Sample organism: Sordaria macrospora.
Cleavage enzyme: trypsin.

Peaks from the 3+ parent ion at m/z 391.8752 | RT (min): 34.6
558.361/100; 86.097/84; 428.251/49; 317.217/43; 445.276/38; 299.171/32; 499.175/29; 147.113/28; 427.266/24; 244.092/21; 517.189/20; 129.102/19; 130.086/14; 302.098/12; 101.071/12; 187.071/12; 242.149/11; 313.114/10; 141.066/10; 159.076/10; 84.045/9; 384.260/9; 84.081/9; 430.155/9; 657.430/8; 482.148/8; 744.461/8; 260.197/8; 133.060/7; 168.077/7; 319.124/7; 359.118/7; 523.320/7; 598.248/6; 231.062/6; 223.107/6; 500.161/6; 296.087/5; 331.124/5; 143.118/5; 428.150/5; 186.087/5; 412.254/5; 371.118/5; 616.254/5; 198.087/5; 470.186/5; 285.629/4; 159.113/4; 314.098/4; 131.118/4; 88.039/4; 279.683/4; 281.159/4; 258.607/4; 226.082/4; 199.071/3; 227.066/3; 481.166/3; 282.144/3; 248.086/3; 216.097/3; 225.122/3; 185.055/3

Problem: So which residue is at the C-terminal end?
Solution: That is lysine (K).

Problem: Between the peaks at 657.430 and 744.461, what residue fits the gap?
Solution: Here the gap is 87.031, a match for serine (S) with its residue mass of 87.032.

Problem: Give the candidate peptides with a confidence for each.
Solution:
1) ADDQSVIQGLK [very strong]

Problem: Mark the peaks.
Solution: 147.113: y1+, 260.197: y2+, 317.217: y3+, 159.113: y3++, 445.276: y4+, 558.361: y5+, 279.683: y5++, 657.430: y6+, 744.461: y7+, 187.071: b2+, 302.098: b3+, 430.155: b4+, 517.189: b5+, 616.254: b6+, 129.102: y1-H2O+, 130.086: y1-NH3+, 427.266: y4-H2O+, 428.251: y4-NH3+, 499.175: b5-H2O+, 500.161: b5-NH3+, 598.248: b6-H2O+, 159.076: a2+, 186.087: internal QG, 198.087: internal QS-H2O, 216.097: internal QS, 231.062: internal DD, 242.149: internal IQ, 244.092: internal DQ, 299.171: internal IQG, 313.114: internal DQS-H2O, 331.124: internal DQS, 359.118: internal DDQ, 412.254: internal IQGL, 84.045: Q-NH3 immonium, 84.081: K-NH3 immonium, 86.097: L/I immonium, 88.039: D immonium, 101.071: Q immonium

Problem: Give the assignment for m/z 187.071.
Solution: The signal at m/z 187.071 corresponds to b2+, namely the first 2 residues (AD), charge 1+.

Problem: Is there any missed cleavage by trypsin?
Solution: Count: 0.

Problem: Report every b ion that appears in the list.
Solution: b2, b3, b4, b5 and b6.